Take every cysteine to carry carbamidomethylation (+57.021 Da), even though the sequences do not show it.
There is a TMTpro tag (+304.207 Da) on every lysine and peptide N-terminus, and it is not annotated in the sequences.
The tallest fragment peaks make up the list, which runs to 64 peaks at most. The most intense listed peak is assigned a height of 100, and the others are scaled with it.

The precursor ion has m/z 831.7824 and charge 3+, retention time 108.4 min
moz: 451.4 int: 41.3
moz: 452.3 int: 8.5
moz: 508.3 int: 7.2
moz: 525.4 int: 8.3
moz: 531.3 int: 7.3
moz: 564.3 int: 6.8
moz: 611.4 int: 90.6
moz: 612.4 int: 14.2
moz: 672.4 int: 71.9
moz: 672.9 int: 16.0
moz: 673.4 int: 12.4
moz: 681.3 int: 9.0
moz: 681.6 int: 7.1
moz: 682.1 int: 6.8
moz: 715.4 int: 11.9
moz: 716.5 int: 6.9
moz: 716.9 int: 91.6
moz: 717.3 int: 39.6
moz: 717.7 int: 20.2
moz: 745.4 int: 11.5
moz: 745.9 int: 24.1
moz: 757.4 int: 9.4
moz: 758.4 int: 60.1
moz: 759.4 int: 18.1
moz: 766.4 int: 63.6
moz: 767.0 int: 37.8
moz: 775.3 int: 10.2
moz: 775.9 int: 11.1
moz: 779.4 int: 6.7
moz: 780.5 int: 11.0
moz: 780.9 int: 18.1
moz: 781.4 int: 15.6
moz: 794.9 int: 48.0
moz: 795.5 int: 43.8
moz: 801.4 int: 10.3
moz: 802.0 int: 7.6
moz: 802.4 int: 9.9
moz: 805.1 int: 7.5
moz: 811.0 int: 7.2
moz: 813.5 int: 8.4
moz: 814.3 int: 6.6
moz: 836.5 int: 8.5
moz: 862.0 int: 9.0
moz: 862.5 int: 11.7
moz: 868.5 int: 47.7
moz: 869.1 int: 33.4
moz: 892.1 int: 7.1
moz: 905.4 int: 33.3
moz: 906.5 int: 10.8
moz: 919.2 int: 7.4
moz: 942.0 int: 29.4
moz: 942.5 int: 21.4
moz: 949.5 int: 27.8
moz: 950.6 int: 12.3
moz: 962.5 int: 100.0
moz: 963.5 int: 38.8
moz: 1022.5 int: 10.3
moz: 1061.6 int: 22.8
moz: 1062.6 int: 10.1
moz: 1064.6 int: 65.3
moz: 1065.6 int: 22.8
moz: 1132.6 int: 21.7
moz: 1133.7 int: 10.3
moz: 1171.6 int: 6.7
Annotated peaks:
- y1 +K, 451.4
- y2 +C, 611.4
- y3 +F, 758.4
- y4 +F, 905.4
- y5 +G, 962.5
- y6 +V, 1061.6
- y6²⁺, 531.3
- y7 +A, 1132.6
- y10²⁺ +PSI, 715.4
- b5, 836.5
- b6 +L, 949.5
- b7 +D, 1064.6
- b10²⁺ +PSI, 681.3
- b11²⁺ +A, 716.9
- b12²⁺ +V, 766.4
- b13²⁺ +G, 794.9
- b14²⁺ +F, 868.5
- b15²⁺ +F, 942.0
- b10-H2O²⁺, 672.4
- b12-H2O²⁺, 757.4
- y1 isotope, 452.3
- y2 isotope, 612.4
- y3 isotope, 759.4
- y4 isotope, 906.5
- b6 isotope, 950.6
- y5 isotope, 963.5
- y6 isotope, 1062.6
- b7 isotope, 1065.6
- y7 isotope, 1133.7
Top candidate: MSIAELDPSIAVGFFCK
Assignment confidence: 99%
Elemental formula: C101[13C]14H183N21[15N]4O31S2
Calculated mass: 2492.3304 Da
Explained intensity: 67%
Source protein: Cysteine protease ATG4B (ATG4B, Q9Y4P1)
Residues: 308-324
Protein's organism: Homo sapiens
Neutral mass: 2492.325 Da

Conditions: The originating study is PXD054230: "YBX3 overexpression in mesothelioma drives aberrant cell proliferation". Species of origin: Homo sapiens. Recorded for this sample: material: cultured cells; mixed conditions: mesothelioma patient-derived cell lines 7T, 8T, 13T and healthy primary control cells. The proteins were cleaved with trypsin. Instrument: Orbitrap Fusion Lumos; fragmentation: CID. Fragment masses are of low resolution, good to about 0.5 m/z.